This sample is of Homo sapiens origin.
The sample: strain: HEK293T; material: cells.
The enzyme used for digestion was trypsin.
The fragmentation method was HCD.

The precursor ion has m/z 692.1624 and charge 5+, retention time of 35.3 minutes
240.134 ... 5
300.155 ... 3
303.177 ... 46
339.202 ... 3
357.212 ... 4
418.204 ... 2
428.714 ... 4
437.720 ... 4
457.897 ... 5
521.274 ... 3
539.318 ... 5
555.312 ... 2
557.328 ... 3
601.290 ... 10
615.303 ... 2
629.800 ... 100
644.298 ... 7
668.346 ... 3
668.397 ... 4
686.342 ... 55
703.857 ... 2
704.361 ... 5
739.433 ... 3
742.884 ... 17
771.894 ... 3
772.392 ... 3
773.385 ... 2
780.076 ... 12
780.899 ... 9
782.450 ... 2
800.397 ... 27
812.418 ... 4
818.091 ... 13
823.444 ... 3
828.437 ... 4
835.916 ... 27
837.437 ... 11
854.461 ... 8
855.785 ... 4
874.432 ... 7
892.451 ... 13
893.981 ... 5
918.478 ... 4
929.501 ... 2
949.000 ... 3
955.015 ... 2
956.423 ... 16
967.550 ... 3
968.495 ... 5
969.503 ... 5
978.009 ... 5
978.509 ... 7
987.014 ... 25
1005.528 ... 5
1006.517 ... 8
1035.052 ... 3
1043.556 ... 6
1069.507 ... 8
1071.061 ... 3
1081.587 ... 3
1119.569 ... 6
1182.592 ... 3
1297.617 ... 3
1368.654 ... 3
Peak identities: 240.13 is b2-H2O | 300.16 is int LAD | 303.18 is y2 | 339.20 is b3-H2O | 357.21 is b3 | 418.20 is y3 | 437.72 is b8-H2O 2+ | 457.90 is y11 3+ | 521.27 is y8 2+ | 539.32 is b5-H2O | 555.31 is int PTKDL | 557.33 is b5 | 601.29 is y9 2+ | 629.80 is y10 2+ | 644.30 is y5 | 668.40 is int PTKDLL | 686.34 is y11 2+ | 704.36 is b6 | 742.88 is y12 2+ | 771.89 is b14-H2O 2+ | 772.39 is b14-NH3 2+ | 773.39 is b7-H2O | 780.08 is y20 3+ | 780.90 is b14 2+ | 800.40 is y13 2+ | 818.09 is y21 3+ | 828.44 is b15-H2O 2+ | 835.92 is y14 2+ | 837.44 is b15 2+ | 855.79 is y22 3+ | 874.43 is b8-H2O | 892.45 is b8 | 893.98 is b16 2+ | 918.48 is y24 3+ | 929.50 is b17 2+ | 949.00 is y16 2+ | 978.01 is b18-H2O 2+ | 978.51 is b18-NH3 2+ | 987.01 is b18 2+ | 1005.53 is b9 | 1006.52 is y17 2+ | 1035.05 is b19-NH3 2+ | 1043.56 is b19 2+ | 1119.57 is b10
Sequence: EKVTVM(+15.99)STINPTKDLLADLIGC(+57.02)QRLPEDQR
ID confidence: 99%
Not ruled out: none found
Calculated monoisotopic mass: 3455.7752 Da | Precursor error: +0.1 ppm | Intensity explained: 85% | Precursor neutral mass: 3455.776 Da | Order not shown by the fragments: E1-V3, T4-V5, S7-T8, P11-K13, Q23-L25, P26-E27, Q29-R30